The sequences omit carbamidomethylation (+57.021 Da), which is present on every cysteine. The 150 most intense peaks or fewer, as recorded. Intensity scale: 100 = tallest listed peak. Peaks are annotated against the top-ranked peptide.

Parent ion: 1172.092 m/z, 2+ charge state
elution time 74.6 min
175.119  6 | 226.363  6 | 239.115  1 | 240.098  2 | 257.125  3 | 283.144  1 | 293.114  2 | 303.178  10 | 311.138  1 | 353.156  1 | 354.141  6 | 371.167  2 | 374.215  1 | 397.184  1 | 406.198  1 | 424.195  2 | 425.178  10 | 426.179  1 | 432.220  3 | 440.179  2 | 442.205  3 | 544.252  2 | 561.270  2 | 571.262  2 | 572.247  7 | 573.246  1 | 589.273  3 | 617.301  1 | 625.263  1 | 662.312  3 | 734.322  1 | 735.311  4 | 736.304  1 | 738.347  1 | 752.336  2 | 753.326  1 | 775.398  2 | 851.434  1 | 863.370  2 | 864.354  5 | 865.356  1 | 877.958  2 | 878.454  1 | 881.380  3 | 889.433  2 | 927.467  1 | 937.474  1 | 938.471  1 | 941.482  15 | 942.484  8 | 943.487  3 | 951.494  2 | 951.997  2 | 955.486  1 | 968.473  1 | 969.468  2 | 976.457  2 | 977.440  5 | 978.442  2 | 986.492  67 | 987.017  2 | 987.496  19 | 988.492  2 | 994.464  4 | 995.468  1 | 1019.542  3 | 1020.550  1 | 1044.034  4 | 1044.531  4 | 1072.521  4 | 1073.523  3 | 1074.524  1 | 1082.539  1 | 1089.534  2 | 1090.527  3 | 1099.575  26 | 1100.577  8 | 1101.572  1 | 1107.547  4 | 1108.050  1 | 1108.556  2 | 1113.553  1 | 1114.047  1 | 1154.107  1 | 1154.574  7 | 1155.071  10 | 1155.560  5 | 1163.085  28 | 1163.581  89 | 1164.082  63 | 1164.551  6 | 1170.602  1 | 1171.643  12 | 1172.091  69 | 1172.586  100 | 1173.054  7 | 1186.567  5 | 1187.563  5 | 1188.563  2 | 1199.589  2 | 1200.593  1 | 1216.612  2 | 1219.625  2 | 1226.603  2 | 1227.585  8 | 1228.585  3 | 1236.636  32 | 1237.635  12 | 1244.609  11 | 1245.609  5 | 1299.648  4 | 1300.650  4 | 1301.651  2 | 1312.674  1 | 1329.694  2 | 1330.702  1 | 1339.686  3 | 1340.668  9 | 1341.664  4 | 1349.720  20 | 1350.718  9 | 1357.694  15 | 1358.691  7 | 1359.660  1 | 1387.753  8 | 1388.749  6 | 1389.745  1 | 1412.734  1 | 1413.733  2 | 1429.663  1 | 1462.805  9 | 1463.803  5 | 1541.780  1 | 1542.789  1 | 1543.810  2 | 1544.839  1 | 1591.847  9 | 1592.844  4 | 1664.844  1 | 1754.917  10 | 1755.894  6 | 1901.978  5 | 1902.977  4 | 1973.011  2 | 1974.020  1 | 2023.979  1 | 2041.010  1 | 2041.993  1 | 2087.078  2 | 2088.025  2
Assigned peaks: 175.119 [y1 +R]; 303.178 [y2 +Q]; 432.220 [y3 +E]; 561.270 [y4 +E]; 662.312 [y5 +T]; 775.398 [y6 +L]; 889.433 [y7 +N]; 986.492 [y8 +P]; 1099.575 [y9 +L]; 1236.636 [y10 +H]; 1349.720 [y11 +L]; 1462.805 [y12 +I]; 1591.847 [y13 +E]; 1754.917 [y14 +Y]; 877.958 [y14++]; 1901.978 [y15 +F]; 951.494 [y15++]; 1973.011 [y16 +A]; 987.017 [y16++]; 1044.034 [y17++ +N]; 257.125 [b2 +QQ]; 371.167 [b3 +N]; 442.205 [b4 +A]; 589.273 [b5 +F]; 752.336 [b6 +Y]; 881.380 [b7 +E]; 994.464 [b8 +I]; 1107.547 [b9 +L]; 1244.609 [b10 +H]; 1357.694 [b11 +L]; 2041.010 [b17]; 968.473 [y8-H2O]; 969.468 [y8-NH3]; 1082.539 [y9-NH3]; 239.115 [b2-H2O]; 240.098 [b2-NH3]; 353.156 [b3-H2O]; 354.141 [b3-NH3]; 424.195 [b4-H2O]; 425.178 [b4-NH3]; 571.262 [b5-H2O]; 572.247 [b5-NH3]; 734.322 [b6-H2O]; 735.311 [b6-NH3]; 863.370 [b7-H2O]; 864.354 [b7-NH3]; 976.457 [b8-H2O]; 977.440 [b8-NH3]; 1089.534 [b9-H2O]; 1090.527 [b9-NH3]; 1226.603 [b10-H2O]; 1227.585 [b10-NH3]; 1339.686 [b11-H2O]; 1340.668 [b11-NH3]; 1664.844 [b14-NH3]; 2023.979 [b17-NH3]; 1216.612 [a10]; 1329.694 [a11]; 1163.085 [precursor-H2O++]; 1163.581 [precursor-NH3++]; 1172.091 [precursor++]; 283.144 [int(FY-CO)]; 293.114 [int(YE)]; 311.138 [int(FY)]; 406.198 [int(YEI)]; 440.179 [int(FYE)]; 426.179 [b4-NH3 isotope]; 573.246 [b5-NH3 isotope]; 865.356 [b7-NH3 isotope]; 878.454 [y14++ isotope]; 951.997 [y15++ isotope]; 978.442 [b8-NH3 isotope]; 987.496 [y8 isotope]; 988.492 [y8 2nd isotope]; 995.468 [b8 isotope]; 1044.531 [y17++ isotope]; 1100.577 [y9 isotope]; 1101.572 [y9 2nd isotope]; 1108.556 [b9 isotope]; 1164.082 [precursor-NH3++ isotope]; 1172.586 [precursor++ isotope]; 1228.585 [b10-NH3 isotope]; 1237.635 [y10 isotope]; 1245.609 [b10 isotope]; 1330.702 [a11 isotope]; 1341.664 [b11-NH3 isotope]; 1350.718 [y11 isotope]; 1358.691 [b11 isotope]; 1463.803 [y12 isotope]; 1592.844 [y13 isotope]; 1902.977 [y15 isotope]; 1974.020 [y16 isotope]
Top hit: QQNAFYEILHLPNLTEEQR
Match probability: 0.99
Mods: none
Molecular formula: C104H159N29O33
Theoretical neutral mass: 2342.1655 Da
Matched intensity: 82%
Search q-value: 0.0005
Source protein: Immunoglobulin G-binding protein A (spa, P38507)
Measured neutral mass: 2342.169 Da

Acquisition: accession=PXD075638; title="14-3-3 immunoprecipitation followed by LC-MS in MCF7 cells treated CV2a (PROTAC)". The sample originates from Homo sapiens. Pan-14-3-3 antibody immunoprecipitation from 1 mg lysate on protein A/G magnetic beads, on-bead trypsin digestion, C18 desalting; nanoLC C18 50 cm, 68 min gradient, Orbitrap Exploris 480, DDA HCD positive mode. Experimental condition: strain: MCF7; material: cells; extract: pan-14-3-3 immunoprecipitation. Protein cleavage by trypsin. Instrument and fragmentation method: Orbitrap Exploris 480, HCD.